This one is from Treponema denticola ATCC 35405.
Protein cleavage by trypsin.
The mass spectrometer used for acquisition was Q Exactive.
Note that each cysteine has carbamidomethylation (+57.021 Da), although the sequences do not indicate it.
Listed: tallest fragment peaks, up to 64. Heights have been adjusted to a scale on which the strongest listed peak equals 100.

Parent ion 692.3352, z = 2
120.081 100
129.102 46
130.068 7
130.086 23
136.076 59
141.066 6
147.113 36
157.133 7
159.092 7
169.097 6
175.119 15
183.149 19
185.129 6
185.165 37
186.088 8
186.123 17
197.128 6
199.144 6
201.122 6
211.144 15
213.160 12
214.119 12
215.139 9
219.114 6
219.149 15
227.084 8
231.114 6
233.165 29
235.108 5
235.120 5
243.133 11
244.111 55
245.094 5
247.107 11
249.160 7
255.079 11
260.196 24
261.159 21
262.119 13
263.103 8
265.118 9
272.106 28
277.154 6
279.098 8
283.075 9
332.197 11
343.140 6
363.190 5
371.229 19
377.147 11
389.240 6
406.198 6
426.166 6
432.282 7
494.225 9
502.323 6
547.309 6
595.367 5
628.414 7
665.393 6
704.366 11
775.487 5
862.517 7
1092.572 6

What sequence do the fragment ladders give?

The uncharged mass of the precursor at m/z 692.3352 (2+) is 1382.656 Da.

In the y series, reading runs from the C-terminus and begins at water plus a proton (19.018):
y1 147.113: +128.095 = K
y2 260.196: +113.083 = L/I
y3 389.240: +129.044 = E
y4 502.323: +113.083 = L/I
y5 665.393: +163.070 = Y
The gap from the last y ion to the whole peptide (MH+) is 718.27, which corresponds to an unassigned stretch

b ions in order from the N-terminus, measured from a proton (1.007):
b1 141.066: +140.059 = N with the terminal +26.02
b2 272.106: +131.040 = M
b3 343.140: +71.034 = A

From b 343.140, y 665.393 and the neutral mass: 376.14 = an unassigned stretch

That gives (+26.02)-NMA(376.14 Da)YLELK; these steps do not settle the rest. L stands for leucine or isoleucine, which have the same mass.

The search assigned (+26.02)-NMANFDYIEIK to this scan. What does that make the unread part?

376.14 Da is NFD, whose residues add up to 376.138.
Its calculated mass is 1382.654 Da, and the precursor gives 1382.656.

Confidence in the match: 90%
Peak assignments:
mz,ion
120.08,immonium F
129.10,y1-H2O
130.09,y1-NH3
136.08,immonium Y
141.07,b1
147.11,y1
186.09,int(AN)
215.14,int(IE-CO)
235.11,int(FD-CO)
243.13,int(IE)
244.11,a2
249.16,int(YI-CO)
255.08,b2-NH3
260.20,y2
262.12,int(NF)
263.10,int(FD)
272.11,b2
277.15,int(YI)
279.10,int(DY)
343.14,b3
371.23,y3-H2O
377.15,int(NFD)
389.24,y3
406.20,int(YIE)
426.17,int(FDY)
502.32,y4
665.39,y5